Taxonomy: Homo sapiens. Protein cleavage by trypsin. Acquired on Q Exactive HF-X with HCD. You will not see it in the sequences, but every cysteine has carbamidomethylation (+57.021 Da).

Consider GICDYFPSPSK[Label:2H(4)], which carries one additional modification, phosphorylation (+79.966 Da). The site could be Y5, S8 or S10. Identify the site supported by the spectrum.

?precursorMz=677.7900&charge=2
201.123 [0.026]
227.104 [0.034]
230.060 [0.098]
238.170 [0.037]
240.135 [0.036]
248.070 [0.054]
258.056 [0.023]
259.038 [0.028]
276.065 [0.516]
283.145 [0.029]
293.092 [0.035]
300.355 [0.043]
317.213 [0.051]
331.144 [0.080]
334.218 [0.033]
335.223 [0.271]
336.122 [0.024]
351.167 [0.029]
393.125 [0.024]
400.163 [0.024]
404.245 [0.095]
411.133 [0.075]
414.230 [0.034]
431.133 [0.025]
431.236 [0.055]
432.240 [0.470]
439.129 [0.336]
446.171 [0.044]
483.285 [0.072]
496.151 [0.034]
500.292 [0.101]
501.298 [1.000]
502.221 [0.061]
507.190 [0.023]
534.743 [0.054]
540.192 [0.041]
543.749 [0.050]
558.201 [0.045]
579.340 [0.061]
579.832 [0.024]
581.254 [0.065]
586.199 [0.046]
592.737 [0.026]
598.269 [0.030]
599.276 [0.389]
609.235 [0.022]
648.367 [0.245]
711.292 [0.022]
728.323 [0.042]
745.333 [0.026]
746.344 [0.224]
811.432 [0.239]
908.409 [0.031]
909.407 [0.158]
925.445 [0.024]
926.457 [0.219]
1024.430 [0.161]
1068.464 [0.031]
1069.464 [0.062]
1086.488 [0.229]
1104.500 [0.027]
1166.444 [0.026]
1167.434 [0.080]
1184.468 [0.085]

Modification at S8 explains y2 at 238.170 and y3 at 335.223; modification at S10 does not. There is a fit between y4 at 502.221, y5 at 599.276 and y6 at 746.344 and S8, and none between y4 at 502.221, y5 at 599.276 and y6 at 746.344 and Y5. site: S8 | peptide: GICDYFPS[Phospho]PSK[Label:2H(4)].

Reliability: 0.98
Assigned peaks:
238.170  y2
248.070  internal CD-CO
276.065  internal CD
317.213  y3-H2O
331.144  b3
335.223  y3
404.245  y4-H3PO4
439.129  internal CDY
446.171  b4
501.298  y5-H3PO4
502.221  y4
543.749  y9-H3PO4++
586.199  internal CDYF
592.737  y9++
599.276  y5
609.235  b5
648.367  y6-H3PO4
746.344  y6
811.432  y7-H3PO4
909.407  y7
926.457  y8-H3PO4
1024.430  y8
1086.488  y9-H3PO4
1166.444  y9-H2O
1167.434  y9-NH3
1184.468  y9